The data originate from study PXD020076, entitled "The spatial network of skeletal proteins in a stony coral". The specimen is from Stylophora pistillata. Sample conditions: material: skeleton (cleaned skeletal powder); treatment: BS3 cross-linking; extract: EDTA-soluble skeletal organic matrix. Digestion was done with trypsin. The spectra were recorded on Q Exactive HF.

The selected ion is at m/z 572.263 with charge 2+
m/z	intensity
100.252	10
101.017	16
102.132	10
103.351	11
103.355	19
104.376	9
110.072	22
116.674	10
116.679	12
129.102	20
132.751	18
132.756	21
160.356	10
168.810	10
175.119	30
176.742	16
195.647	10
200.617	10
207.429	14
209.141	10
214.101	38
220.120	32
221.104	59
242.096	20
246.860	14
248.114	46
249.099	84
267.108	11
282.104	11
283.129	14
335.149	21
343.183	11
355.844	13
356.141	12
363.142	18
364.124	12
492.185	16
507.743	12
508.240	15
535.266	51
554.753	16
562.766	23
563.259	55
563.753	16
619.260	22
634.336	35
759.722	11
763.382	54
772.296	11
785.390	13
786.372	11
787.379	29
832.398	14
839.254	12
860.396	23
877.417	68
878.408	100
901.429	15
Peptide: EHNEVSIC(cam)R
Probability: 99%
Molecular formula: C45H74N16O17S | Monoisotopic mass: 1142.5139 Da | Explained intensity: 41% | Protein: Mucin-4 (MUC4, A0A2B4RR96) | Location: 2153-2161 | Taxon: Stylophora pistillata
Fragment matches: 110.072 -> imm(H) | 175.119 -> y(1) | 249.099 -> b(2)-H2O | 267.108 -> b(2) | 335.149 -> y(2) | 363.142 -> b(3)-H2O | 364.124 -> b(3)-NH3 | 492.185 -> b(4)-H2O | 507.743 -> y(8)^2+ | 508.240 -> y(8)^2+ 13C | 535.266 -> y(4) | 563.259 -> precursor-H2O^2+ | 563.753 -> precursor-NH3^2+ | 634.336 -> y(5) | 763.382 -> y(6) | 860.396 -> y(7)-NH3 | 877.417 -> y(7)